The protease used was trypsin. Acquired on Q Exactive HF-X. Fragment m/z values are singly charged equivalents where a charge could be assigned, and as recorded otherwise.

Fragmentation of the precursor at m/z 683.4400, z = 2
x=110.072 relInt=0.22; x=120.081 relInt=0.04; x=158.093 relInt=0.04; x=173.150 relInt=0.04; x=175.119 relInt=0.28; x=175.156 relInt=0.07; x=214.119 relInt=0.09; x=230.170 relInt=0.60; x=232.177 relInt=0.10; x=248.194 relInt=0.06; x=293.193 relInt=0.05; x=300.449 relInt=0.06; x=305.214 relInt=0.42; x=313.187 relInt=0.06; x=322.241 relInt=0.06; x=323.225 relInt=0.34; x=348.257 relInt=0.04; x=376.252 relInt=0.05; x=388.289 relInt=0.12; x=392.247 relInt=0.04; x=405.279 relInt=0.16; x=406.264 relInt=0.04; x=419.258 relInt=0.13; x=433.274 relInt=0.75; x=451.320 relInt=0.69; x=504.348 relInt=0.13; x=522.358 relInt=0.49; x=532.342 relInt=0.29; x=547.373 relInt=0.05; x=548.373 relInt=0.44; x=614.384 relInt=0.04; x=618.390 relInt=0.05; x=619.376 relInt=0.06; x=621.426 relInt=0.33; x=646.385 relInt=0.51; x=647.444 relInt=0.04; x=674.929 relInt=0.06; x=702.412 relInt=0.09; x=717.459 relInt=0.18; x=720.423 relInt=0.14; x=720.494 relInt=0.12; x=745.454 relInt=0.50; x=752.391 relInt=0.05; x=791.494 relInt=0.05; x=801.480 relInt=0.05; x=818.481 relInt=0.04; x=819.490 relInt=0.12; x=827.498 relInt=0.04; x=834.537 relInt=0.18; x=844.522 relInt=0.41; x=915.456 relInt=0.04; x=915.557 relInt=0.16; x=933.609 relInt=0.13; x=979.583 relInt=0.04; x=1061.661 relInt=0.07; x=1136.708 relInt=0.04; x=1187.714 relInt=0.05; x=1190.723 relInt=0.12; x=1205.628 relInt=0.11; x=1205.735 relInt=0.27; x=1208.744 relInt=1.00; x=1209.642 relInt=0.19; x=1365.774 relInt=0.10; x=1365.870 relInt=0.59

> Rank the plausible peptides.
[TMTpro]-QVNVVAK[TMTpro]
Confidence: confident, 99%
Competing matches: none close

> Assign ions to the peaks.
ion	m/z
y1	451.320
y2	522.358
y3	621.426
y4	720.494
y5	834.537
y6	933.609
b1	433.274
b2	532.342
b3	646.385
b4	745.454
b5	844.522
b6	915.557
b5-NH3	827.498
a1	405.279
a2	504.348
a3	618.390
a4	717.459
p-NH3^2+	674.929
p	1365.870
int. VN	214.119
int. VNV	313.187
tag ion	305.214

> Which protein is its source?
Triokinase/FMN cyclase (TKFC, Q3LXA3), residues 180 to 186.

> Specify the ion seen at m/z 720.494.
The ion at m/z 720.494 is y4, corresponding to the last 4 residues (VVAK), charge 1+.